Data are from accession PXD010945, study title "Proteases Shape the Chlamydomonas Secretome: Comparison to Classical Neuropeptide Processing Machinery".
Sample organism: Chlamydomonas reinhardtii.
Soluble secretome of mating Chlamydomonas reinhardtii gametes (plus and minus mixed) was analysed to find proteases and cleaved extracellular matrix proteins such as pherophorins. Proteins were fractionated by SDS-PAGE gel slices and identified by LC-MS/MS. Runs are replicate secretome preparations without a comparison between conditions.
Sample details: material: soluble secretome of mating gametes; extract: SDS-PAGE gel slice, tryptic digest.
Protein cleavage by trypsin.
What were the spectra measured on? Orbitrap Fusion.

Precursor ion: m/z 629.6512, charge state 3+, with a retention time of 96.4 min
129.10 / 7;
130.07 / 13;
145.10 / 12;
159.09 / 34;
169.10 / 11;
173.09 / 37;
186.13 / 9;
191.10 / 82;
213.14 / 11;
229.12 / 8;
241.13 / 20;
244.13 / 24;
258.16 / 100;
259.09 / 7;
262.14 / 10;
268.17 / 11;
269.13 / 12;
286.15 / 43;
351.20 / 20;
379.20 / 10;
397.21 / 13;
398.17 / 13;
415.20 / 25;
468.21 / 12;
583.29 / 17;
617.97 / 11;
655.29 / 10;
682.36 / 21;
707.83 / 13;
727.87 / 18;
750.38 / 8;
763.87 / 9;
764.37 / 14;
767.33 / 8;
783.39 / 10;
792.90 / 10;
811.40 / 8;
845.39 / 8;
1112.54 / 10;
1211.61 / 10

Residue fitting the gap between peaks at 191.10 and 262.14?
Delta = 71.04; match: alanine (A) (residue mass 71.04).

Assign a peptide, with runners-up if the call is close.
WVEPAVEEESKELVATA (0.99)

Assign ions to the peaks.
191.10 is y2; 262.14 is y3; 286.15 is b2; 415.20 is b3; 583.29 is b5; 682.36 is b6; 811.40 is b7; 763.87 is b13 2+; 173.09 is y2-H2O; 244.13 is y3-H2O; 727.87 is y14-H2O 2+; 258.16 is a2; 169.10 is int. PA; 229.12 is int. VE; 259.09 is int. EE; 268.17 is int. PAV; 397.21 is int. VEPA; 655.29 is int. PAVEEE; 159.09 is W immonium; 764.37 is b13 2+ isotope

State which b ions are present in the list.
b2, b3, b5, b6, b7 and b13.

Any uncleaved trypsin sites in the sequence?
After K11; 1 in total.